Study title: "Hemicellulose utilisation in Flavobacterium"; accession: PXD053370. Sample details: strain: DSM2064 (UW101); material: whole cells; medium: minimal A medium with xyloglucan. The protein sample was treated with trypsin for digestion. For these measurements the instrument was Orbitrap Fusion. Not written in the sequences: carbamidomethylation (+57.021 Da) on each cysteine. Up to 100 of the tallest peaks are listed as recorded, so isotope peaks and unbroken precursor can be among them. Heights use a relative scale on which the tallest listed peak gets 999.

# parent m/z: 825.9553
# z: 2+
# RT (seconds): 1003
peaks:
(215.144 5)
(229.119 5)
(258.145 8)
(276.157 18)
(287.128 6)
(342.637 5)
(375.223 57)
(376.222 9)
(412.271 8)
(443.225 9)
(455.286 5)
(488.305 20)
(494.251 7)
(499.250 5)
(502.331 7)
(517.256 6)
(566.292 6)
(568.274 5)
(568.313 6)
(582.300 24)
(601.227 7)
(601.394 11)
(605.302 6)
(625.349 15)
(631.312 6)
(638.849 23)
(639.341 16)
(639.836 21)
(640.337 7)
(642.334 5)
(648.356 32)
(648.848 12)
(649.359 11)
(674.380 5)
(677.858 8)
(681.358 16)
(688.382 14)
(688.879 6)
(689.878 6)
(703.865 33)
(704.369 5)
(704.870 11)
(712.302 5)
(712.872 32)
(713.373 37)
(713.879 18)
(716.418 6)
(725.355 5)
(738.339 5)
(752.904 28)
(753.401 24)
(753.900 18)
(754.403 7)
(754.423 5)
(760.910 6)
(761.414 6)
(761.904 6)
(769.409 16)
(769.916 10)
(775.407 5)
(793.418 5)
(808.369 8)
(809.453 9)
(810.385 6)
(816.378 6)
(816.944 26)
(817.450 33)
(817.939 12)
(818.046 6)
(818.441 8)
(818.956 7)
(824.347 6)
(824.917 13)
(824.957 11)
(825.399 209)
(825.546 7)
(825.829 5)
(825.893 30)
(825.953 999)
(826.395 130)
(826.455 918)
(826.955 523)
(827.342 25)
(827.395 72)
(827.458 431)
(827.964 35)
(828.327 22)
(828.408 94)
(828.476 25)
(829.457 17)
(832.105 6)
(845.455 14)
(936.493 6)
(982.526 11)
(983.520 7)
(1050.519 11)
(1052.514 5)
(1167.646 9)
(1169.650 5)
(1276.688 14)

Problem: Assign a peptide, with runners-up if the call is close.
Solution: {"IIEQGKHEDLIVEK": 0.99}

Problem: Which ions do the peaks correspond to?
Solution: 229.12 DL internal, 258.15 y2-H2O, 276.16 y2, 375.22 y3, 376.22 y3 isotope, 443.23 EQGK internal, 455.29 LIVE internal, 488.31 y4, 517.26 b9-NH3^2, 582.30 b10^2, 601.39 y5, 638.85 b11^2, 639.34 y11-H2O^2, 639.84 y11-NH3^2, 640.34 y11-NH3^2 isotope, 648.36 y11^2, 688.38 b12^2, 688.88 b12^2 isotope, 703.87 y12-H2O^2, 704.37 y12-H2O^2 isotope, 712.87 y12^2, 713.37 y12^2 isotope, 713.88 y12^2 2nd isotope, 716.42 y6, 752.90 b13^2, 753.40 b13^2 isotope, 753.90 b13^2 2nd isotope, 754.40 b13^2 3rd isotope, 760.91 y13-NH3^2, 761.41 y13-NH3^2 isotope, 769.41 y13^2, 769.92 y13^2 isotope, 816.94 p-H2O^2, 817.45 p-NH3^2, 825.95 p^2, 826.46 p^2 isotope, 826.96 p^2 2nd isotope, 827.46 p^2 3rd isotope, 845.46 y7, 982.53 y8, 1050.52 b9, 1167.65 y10, 1276.69 b11

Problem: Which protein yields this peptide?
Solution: ATP-binding cassette, subfamily B (lmrA, A0AAC9CXH8, Flavobacterium anhuiense), residues 553 to 566; it is shared, with other genes numbering 1.

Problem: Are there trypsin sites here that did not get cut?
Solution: The missed-cleavage count is 1, with no cut after K6.

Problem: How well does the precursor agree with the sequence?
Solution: Calculation gives m/z 825.9567, hence an error of -1.7 ppm.